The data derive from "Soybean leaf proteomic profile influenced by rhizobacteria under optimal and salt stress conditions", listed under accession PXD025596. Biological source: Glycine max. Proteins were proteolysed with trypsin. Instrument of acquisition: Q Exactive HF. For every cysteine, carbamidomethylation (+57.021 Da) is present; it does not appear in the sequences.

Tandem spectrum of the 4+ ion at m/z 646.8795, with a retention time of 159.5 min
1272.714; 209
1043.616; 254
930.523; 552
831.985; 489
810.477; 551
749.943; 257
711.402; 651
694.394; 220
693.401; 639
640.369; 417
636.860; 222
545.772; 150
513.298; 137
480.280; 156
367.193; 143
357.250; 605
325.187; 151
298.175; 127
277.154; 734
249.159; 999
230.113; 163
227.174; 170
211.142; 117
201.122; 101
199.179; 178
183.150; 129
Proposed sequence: SPISIAAAVIYIITQLSDDKKPLK 0.90
Formula: C119H202N28O35 | Error: +0.1 ppm | Order not fixed by the main ion series: S1-I3, S4-A7, I10-Y11, T14-Q15, S17-K21, P22-K24
Annotated peaks: internal-PI-CO (183.150) | internal-II-CO (199.179) | internal-IS (201.122) | internal-PI (211.142) | internal-II (227.174) | internal-TQ (230.113) | internal-IY-CO (249.159) | internal-IY (277.154) | b3 (298.175) | y3 (357.250) | b4-H2O (367.193) | b5-H2O (480.280) | y9-H2O++ (513.298) | y11++ (636.860) | b7 (640.369) | y12++ (693.401) | b8 (711.402) | y13++ (749.943) | b9 (810.477) | y8 (930.523) | y9 (1043.616) | y11 (1272.714)